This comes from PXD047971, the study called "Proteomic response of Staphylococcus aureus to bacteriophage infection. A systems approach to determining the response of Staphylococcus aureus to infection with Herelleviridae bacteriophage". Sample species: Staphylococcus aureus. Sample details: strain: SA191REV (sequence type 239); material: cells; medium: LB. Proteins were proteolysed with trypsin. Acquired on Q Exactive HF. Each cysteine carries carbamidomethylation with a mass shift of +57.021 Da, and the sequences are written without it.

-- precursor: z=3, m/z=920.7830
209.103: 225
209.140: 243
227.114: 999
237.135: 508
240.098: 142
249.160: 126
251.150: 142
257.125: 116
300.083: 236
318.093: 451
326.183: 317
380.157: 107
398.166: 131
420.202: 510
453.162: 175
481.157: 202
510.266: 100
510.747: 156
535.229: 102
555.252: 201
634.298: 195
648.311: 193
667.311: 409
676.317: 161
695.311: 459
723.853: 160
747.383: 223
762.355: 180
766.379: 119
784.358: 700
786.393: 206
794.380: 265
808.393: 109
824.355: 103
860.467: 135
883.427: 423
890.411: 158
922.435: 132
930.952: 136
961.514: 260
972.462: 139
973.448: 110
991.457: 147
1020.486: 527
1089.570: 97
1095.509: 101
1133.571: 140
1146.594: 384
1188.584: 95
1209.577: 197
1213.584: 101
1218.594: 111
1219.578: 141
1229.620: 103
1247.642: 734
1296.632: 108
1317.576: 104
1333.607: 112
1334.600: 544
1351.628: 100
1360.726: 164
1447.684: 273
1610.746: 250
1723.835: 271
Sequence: QQTGLHNQTLDDIYIHVTQGGDVHA
Confidence: 0.90
Mods: none; Chemical formula: C118H182N36O41; Matched intensity: 58%; Backbone bonds with an ion: 10 of 24; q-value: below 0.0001; Order taken from the database: T3-D12, T18-Q19, G20-D22, H24-A25
Peaks accounted for:
209.103: 225 (y2-H2O)
209.140: 243 (int. HV-CO)
227.114: 999 (y2)
237.135: 508 (int. HV)
240.098: 142 (b2-NH3)
249.160: 126 (n/a)
251.150: 142 (int. LH)
257.125: 116 (b2)
300.083: 236 (n/a)
318.093: 451 (n/a)
326.183: 317 (y3)
380.157: 107 (n/a)
398.166: 131 (b4-NH3)
420.202: 510 (n/a)
453.162: 175 (n/a)
481.157: 202 (n/a)
510.266: 100 (b5-H2O)
510.747: 156 (y10^2+)
535.229: 102 (n/a)
555.252: 201 (y6)
634.298: 195 (n/a)
648.311: 193 (b6-NH3)
667.311: 409 (b12-H2O^2+)
676.317: 161 (b12^2+)
695.311: 459 (n/a)
723.853: 160 (b13-H2O^2+)
747.383: 223 (n/a)
762.355: 180 (b7-NH3)
766.379: 119 (n/a)
784.358: 700 (y8)
786.393: 206 (n/a)
794.380: 265 (n/a)
808.393: 109 (n/a)
824.355: 103 (n/a)
860.467: 135 (n/a)
883.427: 423 (y9)
890.411: 158 (b8-NH3)
922.435: 132 (n/a)
930.952: 136 (b16-NH3^2+)
961.514: 260 (n/a)
972.462: 139 (n/a)
973.448: 110 (n/a)
991.457: 147 (b9-NH3)
1020.486: 527 (y10)
1089.570: 97 (n/a)
1095.509: 101 (n/a)
1133.571: 140 (y11)
1146.594: 384 (n/a)
1188.584: 95 (n/a)
1209.577: 197 (b22-NH3^2+)
1213.584: 101 (n/a)
1218.594: 111 (b11-H2O)
1219.578: 141 (b11-NH3)
1229.620: 103 (n/a)
1247.642: 734 (n/a)
1296.632: 108 (y12)
1317.576: 104 (n/a)
1333.607: 112 (b12-H2O)
1334.600: 544 (b12-NH3)
1351.628: 100 (b12)
1360.726: 164 (n/a)
1447.684: 273 (b13-NH3)
1610.746: 250 (b14-NH3)
1723.835: 271 (b15-NH3)